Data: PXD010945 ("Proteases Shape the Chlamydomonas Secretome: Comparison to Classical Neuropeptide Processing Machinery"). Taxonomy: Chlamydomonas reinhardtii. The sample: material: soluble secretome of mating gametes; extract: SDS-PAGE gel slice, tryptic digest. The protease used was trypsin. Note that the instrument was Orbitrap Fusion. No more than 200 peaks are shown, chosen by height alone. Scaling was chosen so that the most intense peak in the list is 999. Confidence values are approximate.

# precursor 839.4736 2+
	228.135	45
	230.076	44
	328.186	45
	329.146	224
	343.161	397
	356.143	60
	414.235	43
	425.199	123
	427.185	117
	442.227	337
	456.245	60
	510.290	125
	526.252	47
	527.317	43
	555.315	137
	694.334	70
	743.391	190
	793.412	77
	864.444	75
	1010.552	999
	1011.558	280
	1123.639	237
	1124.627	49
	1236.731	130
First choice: INDVLLPGLPEEAVAK
Match probability: 0.90
Mods: none
Molecular formula: C76H128N18O24
Calculated mass: 1676.9349 Da
Error: -1.3 ppm
Intensity explained: 88%
Cleavages seen: 6 of 15
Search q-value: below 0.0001
Organism: Chlamydomonas reinhardtii
Neutral mass: 1676.933 Da
Residues the ladder does not order: I1-N2, P7-L9, P10-K16
Fragment annotation:
- 1010.552: y10
- 343.161: b3
- 442.227: b4
- 1011.558: y10 isotope
- 1123.639: y11
- 329.146: int(NDV)
- 743.391: y7
- 555.315: b5
- 1236.731: y12
- 425.199: b4-NH3
- 427.185: int(PEEA)
- 356.143: int(PEE)
- 526.252: int(PEEAV)
- 328.186: int(DVL)
- 228.135: b2
- 230.076: int(ND)
- 414.235: a4
- 527.317: a5